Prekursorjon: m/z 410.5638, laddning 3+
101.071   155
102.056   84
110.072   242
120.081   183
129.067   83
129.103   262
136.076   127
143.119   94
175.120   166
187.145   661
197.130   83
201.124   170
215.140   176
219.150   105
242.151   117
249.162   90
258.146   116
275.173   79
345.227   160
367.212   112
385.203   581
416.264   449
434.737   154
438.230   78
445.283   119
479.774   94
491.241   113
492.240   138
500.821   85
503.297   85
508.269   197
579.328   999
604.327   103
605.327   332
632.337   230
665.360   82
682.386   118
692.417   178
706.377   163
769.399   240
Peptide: TLFVHENTLR
Conf.: 99%
Alternatives: -
PTMs: none; Calculated monoisotopic mass: 1228.6564 Da; Intensity explained: 40%; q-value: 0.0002; Source protein: PucR C-terminal helix-turn-helix domain protein (DEACI_1721, A0A8S0VY46); Residues: 505-514; Taxon: Acididesulfobacillus acetoxydans; Residues whose order the peaks leave open: T1-L2, N7-L9
Peak assignments:
101.071   155 ?
102.056   84 immonium E
110.072   242 immonium H
120.081   183 immonium F
129.067   83 ?
129.103   262 ?
136.076   127 ?
143.119   94 ?
175.120   166 y1
187.145   661 a2
197.130   83 b2-H2O
201.124   170 ?
215.140   176 b2
219.150   105 ?
242.151   117 ?
249.162   90 ?
258.146   116 ?
275.173   79 ?
345.227   160 ?
367.212   112 ?
385.203   581 y6++
416.264   449 ?
434.737   154 y7++
438.230   78 ?
445.283   119 ?
479.774   94 ?
491.241   113 ?
492.240   138 ?
500.821   85 ?
503.297   85 y4
508.269   197 y8++
579.328   999 ?
604.327   103 ?
605.327   332 ?
632.337   230 y5
665.360   82 ?
682.386   118 ?
692.417   178 ?
706.377   163 ?
769.399   240 y6
Probable second peptide in the scan: GAIYAGIR, 2+, precursor 410.74. Ions: 129.067 (b2), 242.151 (b3), 345.227 (y3), 416.264 (y4), 579.328 (y5), 692.417 (y6)

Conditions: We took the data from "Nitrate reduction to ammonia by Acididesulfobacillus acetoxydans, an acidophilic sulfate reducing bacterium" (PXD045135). In terms of species, the sample is from Acididesulfobacillus acetoxydans. Recorded for this sample: strain: DSM 29876; material: cells; medium: anoxic basal medium with glycerol and yeast extract; time: mid-exponential phase; treatment: nitrate as electron acceptor (20 mM nitrate). The proteins were cleaved with trypsin. Peptides were fragmented with HCD and the spectra were recorded on Orbitrap Exploris 480.